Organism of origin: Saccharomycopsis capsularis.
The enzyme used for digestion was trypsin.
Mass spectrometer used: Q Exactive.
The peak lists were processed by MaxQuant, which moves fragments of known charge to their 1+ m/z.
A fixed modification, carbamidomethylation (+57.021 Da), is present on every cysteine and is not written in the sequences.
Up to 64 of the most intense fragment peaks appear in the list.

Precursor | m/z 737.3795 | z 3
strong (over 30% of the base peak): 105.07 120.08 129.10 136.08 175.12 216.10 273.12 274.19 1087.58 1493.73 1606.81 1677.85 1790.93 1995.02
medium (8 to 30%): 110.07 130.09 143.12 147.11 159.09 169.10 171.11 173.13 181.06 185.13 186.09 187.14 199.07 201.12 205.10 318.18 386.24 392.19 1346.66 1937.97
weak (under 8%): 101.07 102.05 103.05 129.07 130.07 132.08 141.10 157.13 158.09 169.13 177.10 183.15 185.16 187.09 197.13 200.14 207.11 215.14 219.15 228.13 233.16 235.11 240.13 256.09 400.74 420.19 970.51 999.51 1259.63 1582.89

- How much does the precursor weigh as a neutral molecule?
  Applying (m/z − 1.00728) × 3 yields 2209.117 Da.

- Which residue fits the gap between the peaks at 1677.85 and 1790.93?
  A difference of 113.08 is observed; it matches leucine or isoleucine (L/I), residue mass 113.08.

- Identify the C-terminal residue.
  Arginine, R.

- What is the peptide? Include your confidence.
  SQGFLALFSGDTGEIRQEVR, 0.99

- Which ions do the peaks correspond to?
  y1+ 175.12, y2+ 274.19, y6++ 400.74, y9+ 1087.58, y11+ 1259.63, y12+ 1346.66, y13+ 1493.73, y14+ 1606.81, y15+ 1677.85, y16+ 1790.93, y18+ 1995.02, b2+ 216.10, b3+ 273.12, b4+ 420.19, y1-NH3+ 158.09, b2-NH3+ 199.07, b3-NH3+ 256.09, a4+ 392.19, int. LA-CO 157.13, int. GF-CO 177.10, int. LA 185.13, int. QG 186.09, int. GF 205.10, int. FS-CO 207.11, int. FS 235.11, int. GFL 318.18, imm. Q 101.07, imm. E 102.05, imm. F 120.08

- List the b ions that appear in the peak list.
  b2, b3 and b4.

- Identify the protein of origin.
  RuvB-like helicase (DASC09_017890, A0AAV5QIB0, Saccharomycopsis crataegensis), residues 248 to 267.

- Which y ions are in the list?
  y1, y2, y6, y9, y11, y12, y13, y14, y15, y16 and y18.